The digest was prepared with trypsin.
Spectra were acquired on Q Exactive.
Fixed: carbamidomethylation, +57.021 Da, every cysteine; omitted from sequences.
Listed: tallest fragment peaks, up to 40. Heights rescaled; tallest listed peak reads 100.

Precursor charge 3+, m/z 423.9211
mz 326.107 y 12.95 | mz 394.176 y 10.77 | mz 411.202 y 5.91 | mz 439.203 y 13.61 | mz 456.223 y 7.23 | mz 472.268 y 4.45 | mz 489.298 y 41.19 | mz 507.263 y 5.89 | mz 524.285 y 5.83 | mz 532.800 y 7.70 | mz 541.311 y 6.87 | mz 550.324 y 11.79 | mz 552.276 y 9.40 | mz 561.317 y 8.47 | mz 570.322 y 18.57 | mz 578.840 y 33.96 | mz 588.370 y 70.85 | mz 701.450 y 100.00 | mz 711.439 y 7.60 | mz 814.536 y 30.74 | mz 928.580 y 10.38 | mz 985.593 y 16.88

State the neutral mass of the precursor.
Result 1268.741 Da; calc: (m/z − 1.00728) × 3.

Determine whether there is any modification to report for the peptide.
No modifications to list.

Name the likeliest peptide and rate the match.
1. LGNGNILVWKR	very strong, 99%

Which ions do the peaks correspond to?
439.203,b5-17
456.223,b5
472.268,y3-17
489.298,y3
550.324,y9^2
552.276,b6-17
570.322,y10-17^2
578.840,y10^2
588.370,y4
701.450,y5
814.536,y6
928.580,y7
985.593,y8

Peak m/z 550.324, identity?
The signal at m/z 550.324 corresponds to y9^2, namely the last 9 residues (NGNILVWKR), charge 2+.

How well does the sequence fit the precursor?
The calculated value is m/z 423.9191, and the resulting error is +4.8 ppm.